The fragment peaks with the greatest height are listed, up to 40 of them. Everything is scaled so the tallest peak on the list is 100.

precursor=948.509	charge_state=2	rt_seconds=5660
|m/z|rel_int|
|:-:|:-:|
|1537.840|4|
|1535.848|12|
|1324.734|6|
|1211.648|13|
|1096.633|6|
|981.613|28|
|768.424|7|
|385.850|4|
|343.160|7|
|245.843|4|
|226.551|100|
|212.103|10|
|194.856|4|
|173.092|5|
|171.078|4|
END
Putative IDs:
1. TATSPNLDDPALLDALIR, 90%
Modified residues: none; Elemental formula: C82H138N22O29; Calculated monoisotopic mass: 1895.0000 Da; Backbone bonds with an ion: 6 of 17; Source protein: Nuclear protein localization protein 4 (FOMPIDRAFT_1028149, S8G259); Location: 559-576; Residues whose order the peaks leave open: T1-A2, T3-S4, P5-N6, P10-R18
Peak identities:
m/z 981.61: y9+
m/z 1096.63: y10+
m/z 1211.65: y11+
m/z 1324.73: y12+
m/z 1535.85: y14+
m/z 768.42: y14++
m/z 173.09: b2+
m/z 343.16: b4-H2O+

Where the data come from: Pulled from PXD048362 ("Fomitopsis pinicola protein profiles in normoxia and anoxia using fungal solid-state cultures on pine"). The sample was taken from Fomitopsis pinicola. Proteolysis was carried out with trypsin. Run on Orbitrap Exploris 480.